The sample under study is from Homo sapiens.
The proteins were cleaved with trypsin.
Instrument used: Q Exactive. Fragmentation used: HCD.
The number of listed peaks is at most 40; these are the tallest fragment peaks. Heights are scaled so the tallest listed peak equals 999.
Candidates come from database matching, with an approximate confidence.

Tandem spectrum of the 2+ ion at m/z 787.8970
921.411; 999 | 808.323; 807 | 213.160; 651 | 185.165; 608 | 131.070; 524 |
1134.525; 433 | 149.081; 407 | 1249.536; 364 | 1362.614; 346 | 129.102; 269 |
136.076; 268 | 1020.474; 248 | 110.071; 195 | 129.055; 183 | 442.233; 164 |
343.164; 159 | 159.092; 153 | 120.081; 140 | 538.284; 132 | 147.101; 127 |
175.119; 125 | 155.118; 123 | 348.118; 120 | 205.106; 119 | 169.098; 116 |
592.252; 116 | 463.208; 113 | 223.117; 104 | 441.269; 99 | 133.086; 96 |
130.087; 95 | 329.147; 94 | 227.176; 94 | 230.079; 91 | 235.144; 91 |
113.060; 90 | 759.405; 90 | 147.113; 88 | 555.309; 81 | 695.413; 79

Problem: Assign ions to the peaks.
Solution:
  175.119 y1 +R
  463.208 y3 +QC(+57.02)
  592.252 y4 +E
  808.323 y6 +SE
  921.411 y7 +L
  1020.474 y8 +V
  1134.525 y9 +N
  1249.536 y10 +D
  1362.614 y11 +L
  213.160 b2 +VL
  441.269 b4 +LD
  555.309 b5 +N
  538.284 b5-NH3
  185.165 a2
  227.176 int LL
  230.079 int DN
  329.147 int DNV

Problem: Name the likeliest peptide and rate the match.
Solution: VLLDNVLSEEQC(+57.02)R (confidence 99%)

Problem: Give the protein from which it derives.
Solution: Prolyl 3-hydroxylase 2 (P3H2, Q8IVL5), residues 465 to 477.

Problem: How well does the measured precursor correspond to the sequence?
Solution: Compared with the calculated m/z (787.8958), the error amounts to +1.5 ppm.